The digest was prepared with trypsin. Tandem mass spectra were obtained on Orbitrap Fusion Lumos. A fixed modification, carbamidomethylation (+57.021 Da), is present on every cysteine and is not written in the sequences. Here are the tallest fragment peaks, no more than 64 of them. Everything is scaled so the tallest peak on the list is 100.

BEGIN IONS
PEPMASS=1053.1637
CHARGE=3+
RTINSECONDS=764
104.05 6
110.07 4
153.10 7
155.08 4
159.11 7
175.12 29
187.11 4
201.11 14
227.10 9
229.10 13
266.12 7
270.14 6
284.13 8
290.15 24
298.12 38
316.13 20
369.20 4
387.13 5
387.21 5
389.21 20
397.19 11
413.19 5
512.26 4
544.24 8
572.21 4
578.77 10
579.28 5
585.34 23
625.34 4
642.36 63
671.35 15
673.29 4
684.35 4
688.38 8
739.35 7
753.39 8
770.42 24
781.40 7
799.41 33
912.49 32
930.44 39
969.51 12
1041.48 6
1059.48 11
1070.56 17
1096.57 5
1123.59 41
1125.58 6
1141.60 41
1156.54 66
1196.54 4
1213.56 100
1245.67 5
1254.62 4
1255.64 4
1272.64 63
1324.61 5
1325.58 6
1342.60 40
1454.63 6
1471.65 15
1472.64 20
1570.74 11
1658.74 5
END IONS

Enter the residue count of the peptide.
A total of 29 residues.

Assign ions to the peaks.
175.12 → y1
290.15 → y2
389.21 → y3
585.34 → y5
642.36 → y6
770.42 → y7
930.44 → y8
1059.48 → y9
1156.54 → y10
578.77 → y10^2+
1213.56 → y11
1342.60 → y12
1471.65 → y13
671.35 → b6
799.41 → b7
912.49 → b8
969.51 → b9
1070.56 → b10
1141.60 → b11
1272.64 → b12
753.39 → y7-NH3
1041.48 → y9-H2O
1196.54 → y11-NH3
1325.58 → y12-NH3
1454.63 → y13-NH3
270.14 → b3-H2O
781.40 → b7-H2O
1123.59 → b11-H2O
1254.62 → b12-H2O
155.08 → internal GP
159.11 → internal SV-CO
187.11 → internal SV
201.11 → internal MP-CO
227.10 → internal PE
229.10 → internal MP
266.12 → internal HQ
284.13 → internal EGP
298.12 → internal PMS-H2O
316.13 → internal PMS
387.13 → internal PEC
413.19 → internal FHQ
512.26 → internal VFHQ
544.24 → internal PMSVE
572.21 → internal PECQG
673.29 → internal PMSVEE
104.05 → Imm-M
110.07 → Imm-H

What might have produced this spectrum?
TSVVFHQLGTAMPMSVEEGPECQGPVVDR
Chance of being right: 99%

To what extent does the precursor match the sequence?
By calculation the m/z is 1053.1632, which means an error of +0.5 ppm.

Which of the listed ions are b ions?
b6, b7, b8, b9, b10, b11 and b12.

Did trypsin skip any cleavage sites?
No, none.

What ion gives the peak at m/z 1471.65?
m/z 1471.65, ion y13, the last 13 residues (EEGPECQGPVVDR), charge 1+.